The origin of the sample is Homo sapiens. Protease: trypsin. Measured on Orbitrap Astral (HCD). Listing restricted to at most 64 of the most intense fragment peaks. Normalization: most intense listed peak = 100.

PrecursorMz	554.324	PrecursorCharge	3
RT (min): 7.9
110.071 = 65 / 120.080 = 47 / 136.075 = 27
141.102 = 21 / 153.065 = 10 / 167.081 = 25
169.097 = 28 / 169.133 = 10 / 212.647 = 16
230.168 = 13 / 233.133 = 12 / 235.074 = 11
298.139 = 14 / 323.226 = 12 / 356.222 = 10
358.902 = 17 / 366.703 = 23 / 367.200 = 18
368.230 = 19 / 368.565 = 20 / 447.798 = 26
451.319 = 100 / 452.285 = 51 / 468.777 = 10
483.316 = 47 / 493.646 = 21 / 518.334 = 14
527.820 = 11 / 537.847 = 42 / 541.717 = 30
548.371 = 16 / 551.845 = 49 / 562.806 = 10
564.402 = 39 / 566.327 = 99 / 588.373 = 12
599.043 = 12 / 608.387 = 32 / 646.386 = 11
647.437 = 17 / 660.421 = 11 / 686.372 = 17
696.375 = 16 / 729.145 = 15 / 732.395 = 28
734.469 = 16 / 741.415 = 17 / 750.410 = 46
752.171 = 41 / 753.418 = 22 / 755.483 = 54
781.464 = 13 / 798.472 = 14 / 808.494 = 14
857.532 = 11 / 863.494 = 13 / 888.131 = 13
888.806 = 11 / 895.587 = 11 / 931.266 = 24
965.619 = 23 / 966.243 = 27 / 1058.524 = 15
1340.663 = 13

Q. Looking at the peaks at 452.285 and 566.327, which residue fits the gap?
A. The spacing comes out at 114.042. That corresponds to asparagine (N), residue mass 114.043.

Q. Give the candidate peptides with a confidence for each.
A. [+304.2071]-FNPSISM[+15.9949]IK[+304.2071]
Certainty: near certain
Alternative assignments: none

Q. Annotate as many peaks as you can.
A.
y_1+: 451.32
b_2+: 566.33
b_1+: 452.29
imm F: 120.08
b_4+: 750.41
y_2+: 564.40
b_4-H2O+: 732.40
y_3-CH4SO+: 647.44
y_4-CH4SO+: 734.47
y_4+: 798.47
b_5+: 863.49
y_3++: 356.22

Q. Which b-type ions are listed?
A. b1, b2, b4 and b5.

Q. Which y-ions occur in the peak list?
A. y1, y2, y3 and y4.